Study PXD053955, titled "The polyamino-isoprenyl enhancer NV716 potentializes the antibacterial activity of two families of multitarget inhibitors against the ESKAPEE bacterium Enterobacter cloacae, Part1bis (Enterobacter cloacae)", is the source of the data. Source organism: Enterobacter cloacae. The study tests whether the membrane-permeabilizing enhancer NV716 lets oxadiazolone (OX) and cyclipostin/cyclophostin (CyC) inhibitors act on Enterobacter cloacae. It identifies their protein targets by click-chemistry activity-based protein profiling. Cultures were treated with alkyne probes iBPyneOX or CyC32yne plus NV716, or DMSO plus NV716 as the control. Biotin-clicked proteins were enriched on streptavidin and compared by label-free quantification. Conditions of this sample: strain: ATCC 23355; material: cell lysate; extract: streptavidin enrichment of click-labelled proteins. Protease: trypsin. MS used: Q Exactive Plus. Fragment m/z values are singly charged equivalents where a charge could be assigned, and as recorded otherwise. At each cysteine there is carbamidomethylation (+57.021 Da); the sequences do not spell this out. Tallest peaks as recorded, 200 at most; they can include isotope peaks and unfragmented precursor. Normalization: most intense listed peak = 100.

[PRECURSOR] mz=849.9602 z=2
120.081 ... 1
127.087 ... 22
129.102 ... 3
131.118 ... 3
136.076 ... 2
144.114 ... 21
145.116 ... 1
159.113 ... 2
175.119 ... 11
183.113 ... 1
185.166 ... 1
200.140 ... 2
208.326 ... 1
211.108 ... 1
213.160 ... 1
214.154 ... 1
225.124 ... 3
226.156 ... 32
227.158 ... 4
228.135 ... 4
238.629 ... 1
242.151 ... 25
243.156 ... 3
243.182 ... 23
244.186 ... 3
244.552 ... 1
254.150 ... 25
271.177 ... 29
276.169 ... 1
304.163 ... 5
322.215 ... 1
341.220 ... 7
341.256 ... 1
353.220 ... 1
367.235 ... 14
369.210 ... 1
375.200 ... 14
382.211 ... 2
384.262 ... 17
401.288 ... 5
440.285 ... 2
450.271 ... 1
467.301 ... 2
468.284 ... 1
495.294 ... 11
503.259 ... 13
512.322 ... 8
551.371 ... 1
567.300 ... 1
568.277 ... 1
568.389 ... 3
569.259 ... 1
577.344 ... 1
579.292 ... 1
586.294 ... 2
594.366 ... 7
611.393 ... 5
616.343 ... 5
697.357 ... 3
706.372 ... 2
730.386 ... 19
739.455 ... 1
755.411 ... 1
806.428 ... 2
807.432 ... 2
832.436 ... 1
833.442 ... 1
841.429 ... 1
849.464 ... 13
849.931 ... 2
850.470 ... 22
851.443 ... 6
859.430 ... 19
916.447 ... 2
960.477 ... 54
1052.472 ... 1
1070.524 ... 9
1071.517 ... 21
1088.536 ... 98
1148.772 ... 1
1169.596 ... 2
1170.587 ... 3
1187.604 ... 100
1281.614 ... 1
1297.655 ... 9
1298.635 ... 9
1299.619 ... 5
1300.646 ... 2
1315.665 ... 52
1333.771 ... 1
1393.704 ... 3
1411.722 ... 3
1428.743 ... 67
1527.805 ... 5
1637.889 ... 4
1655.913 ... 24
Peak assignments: y1 +R = 175.119; y2 +E = 304.163; y3 +A = 375.200; y4 +Q = 503.259; y5 +L = 616.343; y6 +N = 730.386; y7 +E = 859.430; y8 +T = 960.477; y9 +Q = 1088.536; y10 +V = 1187.604; y11 +Q = 1315.665; y12 +L = 1428.743; y13 +V = 1527.805; b2 +K(carb)V = 271.177; b3 +L = 384.262; b4 +Q = 512.322; b5 +V = 611.393; b6 +Q = 739.455; y9-H2O = 1070.524; y9-NH3 = 1071.517; y10-H2O = 1169.596; y10-NH3 = 1170.587; y11-H2O = 1297.655; y11-NH3 = 1298.635; y12-NH3 = 1411.722; y13-H2O^2+ = 755.411; b2-NH3 = 254.150; b3-NH3 = 367.235; b4-NH3 = 495.294; b5-NH3 = 594.366; a1 = 144.114; a2 = 243.182; int(VL-CO) = 185.166; int(QV-CO) = 200.140; int(VL) = 213.160; int(LQ-CO) = 214.154; int(QV) = 228.135; int(LQ) = 242.151; int(VLQ) = 341.220; int(VLQV) = 440.285; a1 isotope = 145.116; int(LQ) isotope = 243.156; a2 isotope = 244.186
Best hit: K(carb)VLQVQTENLQAER (prob. 0.90)
Modified residues: carbamylation on K1 | Precursor mass error: -0.1 ppm | Bond coverage: 13 of 13 | Species: Enterobacter cloacae | Observed mass: 1697.906 Da | Order not fixed by the main ion series: none